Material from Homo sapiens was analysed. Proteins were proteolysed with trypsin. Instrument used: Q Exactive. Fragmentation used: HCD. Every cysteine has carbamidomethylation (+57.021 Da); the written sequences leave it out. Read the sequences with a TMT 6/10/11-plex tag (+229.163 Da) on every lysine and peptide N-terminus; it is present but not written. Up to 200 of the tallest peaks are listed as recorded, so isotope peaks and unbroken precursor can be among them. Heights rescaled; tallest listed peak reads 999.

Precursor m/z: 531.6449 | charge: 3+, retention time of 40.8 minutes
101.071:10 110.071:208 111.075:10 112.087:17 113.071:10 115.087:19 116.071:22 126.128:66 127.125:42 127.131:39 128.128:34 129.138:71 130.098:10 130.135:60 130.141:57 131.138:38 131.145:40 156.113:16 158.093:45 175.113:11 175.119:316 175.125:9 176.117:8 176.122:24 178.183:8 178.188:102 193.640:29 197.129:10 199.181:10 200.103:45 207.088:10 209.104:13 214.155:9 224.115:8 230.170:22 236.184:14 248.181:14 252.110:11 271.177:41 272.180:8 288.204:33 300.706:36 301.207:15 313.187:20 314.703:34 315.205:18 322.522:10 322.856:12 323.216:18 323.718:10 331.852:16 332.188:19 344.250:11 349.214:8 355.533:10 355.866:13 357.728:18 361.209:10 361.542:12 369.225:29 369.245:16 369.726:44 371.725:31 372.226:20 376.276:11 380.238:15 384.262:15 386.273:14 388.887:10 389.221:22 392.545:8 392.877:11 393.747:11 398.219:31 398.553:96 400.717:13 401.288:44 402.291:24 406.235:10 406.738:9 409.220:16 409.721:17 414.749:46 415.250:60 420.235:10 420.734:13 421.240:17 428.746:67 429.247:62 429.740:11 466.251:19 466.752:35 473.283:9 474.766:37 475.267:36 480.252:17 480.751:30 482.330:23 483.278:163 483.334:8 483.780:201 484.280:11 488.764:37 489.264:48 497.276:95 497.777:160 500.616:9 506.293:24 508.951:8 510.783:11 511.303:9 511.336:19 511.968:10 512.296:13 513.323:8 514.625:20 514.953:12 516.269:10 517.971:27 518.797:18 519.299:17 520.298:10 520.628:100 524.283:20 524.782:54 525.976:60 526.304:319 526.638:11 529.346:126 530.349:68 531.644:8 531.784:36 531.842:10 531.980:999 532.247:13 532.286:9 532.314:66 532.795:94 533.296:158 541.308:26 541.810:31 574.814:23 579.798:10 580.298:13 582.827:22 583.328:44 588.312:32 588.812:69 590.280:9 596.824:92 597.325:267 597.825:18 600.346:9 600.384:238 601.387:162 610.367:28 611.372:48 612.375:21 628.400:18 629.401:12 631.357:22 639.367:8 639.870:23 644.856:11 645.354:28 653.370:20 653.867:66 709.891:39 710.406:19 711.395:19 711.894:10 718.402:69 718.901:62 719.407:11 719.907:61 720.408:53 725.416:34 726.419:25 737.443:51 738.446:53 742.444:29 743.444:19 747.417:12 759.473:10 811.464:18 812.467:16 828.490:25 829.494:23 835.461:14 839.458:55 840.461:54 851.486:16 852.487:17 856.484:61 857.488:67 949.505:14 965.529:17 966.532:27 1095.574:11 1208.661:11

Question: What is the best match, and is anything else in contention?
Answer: {"RLENNHAQLLR": 0.99}

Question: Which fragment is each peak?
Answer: 101.071: imm. Q; 110.071: imm. H; 111.075: imm. H isotope; 112.087: imm. R-NH3; 126.128: tag reporter; 127.125: tag reporter; 127.131: tag reporter; 128.128: tag reporter; 129.138: tag reporter; 130.135: tag reporter; 130.141: tag reporter; 131.138: tag reporter; 131.145: tag reporter; 158.093: y1-NH3; 175.119: y1; 176.122: y1 isotope; 193.640: b1 2+; 230.170: tag ion; 271.177: y2-NH3; 272.180: y2-NH3 isotope; 288.204: y2; 313.187: AQL internal; 314.703: b3 2+; 315.205: b3 2+ isotope; 369.225: y6 2+; 371.725: b4 2+; 372.226: b4 2+ isotope; 384.262: y3-NH3; 386.273: b1; 401.288: y3; 402.291: y3 isotope; 420.235: b5-NH3 2+; 428.746: b5 2+; 429.247: b5 2+ isotope; 482.330: b2-NH3; 483.334: b2-NH3 isotope; 488.764: b6-NH3 2+; 497.276: b6 2+; 511.336: y4-H2O; 524.283: b7-NH3 2+; 529.346: y4; 530.349: y4 isotope; 531.644: prec 3+; 588.312: b8-NH3 2+; 596.824: b8 2+; 600.384: y5; 601.387: y5 isotope; 611.372: b3-NH3; 612.375: b3-NH3 isotope; 628.400: b3; 629.401: b3 isotope; 644.856: b9-NH3 2+; 653.370: b9 2+; 725.416: b4-NH3; 726.419: b4-NH3 isotope; 737.443: y6; 742.444: b4; 743.444: b4 isotope; 828.490: a5; 829.494: a5 isotope; 839.458: b5-NH3; 840.461: b5-NH3 isotope; 851.486: y7; 852.487: y7 isotope; 856.484: b5; 965.529: y8

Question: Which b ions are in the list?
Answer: b1, b3, b4, b5, b6, b8 and b9.

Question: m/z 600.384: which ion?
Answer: The peak at m/z 600.384 is the ion y5, which here means the last 5 residues (AQLLR), charge 1+.

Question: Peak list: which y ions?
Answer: y1, y2, y3, y4, y5, y6, y7 and y8.